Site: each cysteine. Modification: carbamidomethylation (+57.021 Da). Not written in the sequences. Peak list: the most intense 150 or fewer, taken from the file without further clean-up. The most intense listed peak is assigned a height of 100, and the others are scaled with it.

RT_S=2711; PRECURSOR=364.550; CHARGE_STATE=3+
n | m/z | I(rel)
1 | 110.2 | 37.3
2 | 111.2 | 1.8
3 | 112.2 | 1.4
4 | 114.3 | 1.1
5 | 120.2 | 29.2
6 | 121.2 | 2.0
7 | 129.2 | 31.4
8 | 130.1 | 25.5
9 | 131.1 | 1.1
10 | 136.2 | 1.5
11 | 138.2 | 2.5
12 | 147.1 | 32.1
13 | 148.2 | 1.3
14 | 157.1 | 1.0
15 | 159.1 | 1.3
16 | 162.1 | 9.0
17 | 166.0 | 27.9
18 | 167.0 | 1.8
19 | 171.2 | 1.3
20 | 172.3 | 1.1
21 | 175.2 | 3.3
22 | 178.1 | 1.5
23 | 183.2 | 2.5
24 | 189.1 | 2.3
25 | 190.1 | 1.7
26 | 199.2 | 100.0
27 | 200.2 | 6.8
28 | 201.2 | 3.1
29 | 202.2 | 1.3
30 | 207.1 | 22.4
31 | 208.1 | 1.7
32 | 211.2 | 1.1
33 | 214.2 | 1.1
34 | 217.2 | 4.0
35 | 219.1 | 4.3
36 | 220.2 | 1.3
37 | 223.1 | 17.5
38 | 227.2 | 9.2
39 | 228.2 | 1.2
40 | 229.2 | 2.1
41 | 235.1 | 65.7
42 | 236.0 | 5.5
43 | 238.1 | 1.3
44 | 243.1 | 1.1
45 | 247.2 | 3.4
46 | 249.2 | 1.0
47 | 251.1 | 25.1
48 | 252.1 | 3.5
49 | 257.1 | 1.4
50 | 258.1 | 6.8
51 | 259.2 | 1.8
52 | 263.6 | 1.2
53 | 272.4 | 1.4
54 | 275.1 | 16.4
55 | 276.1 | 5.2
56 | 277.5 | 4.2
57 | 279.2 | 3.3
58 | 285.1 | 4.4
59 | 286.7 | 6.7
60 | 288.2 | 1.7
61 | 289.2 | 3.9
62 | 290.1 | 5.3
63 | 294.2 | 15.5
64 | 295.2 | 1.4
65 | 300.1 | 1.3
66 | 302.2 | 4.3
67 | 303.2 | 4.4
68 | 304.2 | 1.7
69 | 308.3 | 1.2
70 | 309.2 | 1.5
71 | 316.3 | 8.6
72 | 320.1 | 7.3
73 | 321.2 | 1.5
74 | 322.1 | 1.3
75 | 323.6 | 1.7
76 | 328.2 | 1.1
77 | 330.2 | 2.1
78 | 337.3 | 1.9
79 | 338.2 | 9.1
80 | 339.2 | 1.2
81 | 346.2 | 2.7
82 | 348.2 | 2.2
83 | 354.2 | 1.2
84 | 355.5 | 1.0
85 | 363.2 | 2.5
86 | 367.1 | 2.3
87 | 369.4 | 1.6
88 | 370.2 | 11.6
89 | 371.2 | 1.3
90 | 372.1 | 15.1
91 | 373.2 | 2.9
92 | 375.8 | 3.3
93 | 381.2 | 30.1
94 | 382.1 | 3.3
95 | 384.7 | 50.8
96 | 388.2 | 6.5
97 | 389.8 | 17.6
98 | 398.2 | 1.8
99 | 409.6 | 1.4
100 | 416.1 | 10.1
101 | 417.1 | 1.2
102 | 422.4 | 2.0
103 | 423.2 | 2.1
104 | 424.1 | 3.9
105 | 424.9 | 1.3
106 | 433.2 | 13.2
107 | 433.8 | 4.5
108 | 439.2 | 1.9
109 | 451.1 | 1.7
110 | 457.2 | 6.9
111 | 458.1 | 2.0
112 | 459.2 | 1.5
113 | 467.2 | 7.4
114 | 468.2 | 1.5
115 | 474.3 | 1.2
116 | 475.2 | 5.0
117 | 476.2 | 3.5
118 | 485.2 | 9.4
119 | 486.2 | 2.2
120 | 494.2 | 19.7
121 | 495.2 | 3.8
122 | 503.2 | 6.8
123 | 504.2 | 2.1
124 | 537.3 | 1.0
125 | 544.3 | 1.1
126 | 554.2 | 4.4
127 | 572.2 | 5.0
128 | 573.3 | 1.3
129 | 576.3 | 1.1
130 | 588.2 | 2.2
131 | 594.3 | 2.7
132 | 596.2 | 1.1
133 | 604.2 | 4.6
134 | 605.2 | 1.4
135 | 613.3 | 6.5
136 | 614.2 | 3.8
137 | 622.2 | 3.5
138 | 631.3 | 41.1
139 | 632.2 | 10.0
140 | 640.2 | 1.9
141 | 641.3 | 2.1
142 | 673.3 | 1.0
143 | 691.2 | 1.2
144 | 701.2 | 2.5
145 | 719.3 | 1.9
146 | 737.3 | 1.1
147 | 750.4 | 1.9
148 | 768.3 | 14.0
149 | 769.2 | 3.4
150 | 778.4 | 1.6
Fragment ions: y1 = 147.1 | y2 = 294.2 | y3 = 381.2 | y4 = 494.2 | y5 = 631.3 | y5(2+) = 316.3 | y6 = 768.3 | y6(2+) = 384.7 | y7(2+) = 433.2 | b2 = 227.2 | a2 = 199.2 | H immonium = 110.2 | F immonium = 120.2 | y3 iso1 = 382.1 | y4 iso1 = 495.2 | y5 iso1 = 632.2 | y6 iso1 = 769.2
Suggested sequence: LIPHHLSFK
Match confidence: 99%
Mods: none; Theoretical neutral mass: 1090.6287 Da; Intensity explained: 41%; Bonds covered: 7 of 8; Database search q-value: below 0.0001; Organism: Salmonella phage; Precursor neutral mass: 1090.628 Da

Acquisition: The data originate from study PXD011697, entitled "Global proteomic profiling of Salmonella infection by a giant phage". The biological material was derived from Salmonella phage SPN3US. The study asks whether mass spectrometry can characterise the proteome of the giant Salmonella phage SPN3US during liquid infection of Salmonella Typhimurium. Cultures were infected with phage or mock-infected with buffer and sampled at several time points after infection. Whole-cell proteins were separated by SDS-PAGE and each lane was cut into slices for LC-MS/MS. Recorded for this sample: material: cells; medium: M9CA medium with glucose. The digest was prepared with trypsin. Acquisition was done on Orbitrap Fusion Lumos. Expect fragment mass errors of up to 0.5 m/z.